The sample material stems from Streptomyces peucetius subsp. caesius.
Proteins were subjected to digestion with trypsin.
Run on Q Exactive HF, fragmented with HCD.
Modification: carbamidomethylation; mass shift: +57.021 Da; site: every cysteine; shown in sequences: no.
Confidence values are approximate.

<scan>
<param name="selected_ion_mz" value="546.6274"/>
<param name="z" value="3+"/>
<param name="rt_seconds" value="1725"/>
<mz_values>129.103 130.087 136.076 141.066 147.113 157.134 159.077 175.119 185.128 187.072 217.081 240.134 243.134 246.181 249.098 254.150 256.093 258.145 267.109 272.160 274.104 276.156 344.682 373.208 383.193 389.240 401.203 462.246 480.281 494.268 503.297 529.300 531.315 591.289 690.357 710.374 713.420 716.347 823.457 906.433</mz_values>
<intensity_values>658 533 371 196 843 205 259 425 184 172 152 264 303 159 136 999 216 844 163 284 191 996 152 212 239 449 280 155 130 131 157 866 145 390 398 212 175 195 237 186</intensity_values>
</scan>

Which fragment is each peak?
147.11 -> y1+, 129.10 -> y1-H2O+, 130.09 -> y1-NH3+, 136.08 -> immonium Y, 823.46 -> y7+, 710.37 -> y6+, 157.13 -> a2+, 716.35 -> b6+, 185.13 -> b2+, 246.18 -> y2+, 480.28 -> y4+

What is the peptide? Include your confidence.
IAQHEHVLTEYAVK
P(correct): 99%

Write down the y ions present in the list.
y1, y2, y4, y6 and y7.

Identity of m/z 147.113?
m/z 147.113: y1+, the last residue (K), charge 1+.

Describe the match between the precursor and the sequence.
The m/z calculates to 546.6264, so the error is +1.9 ppm.

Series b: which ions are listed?
b2 and b6.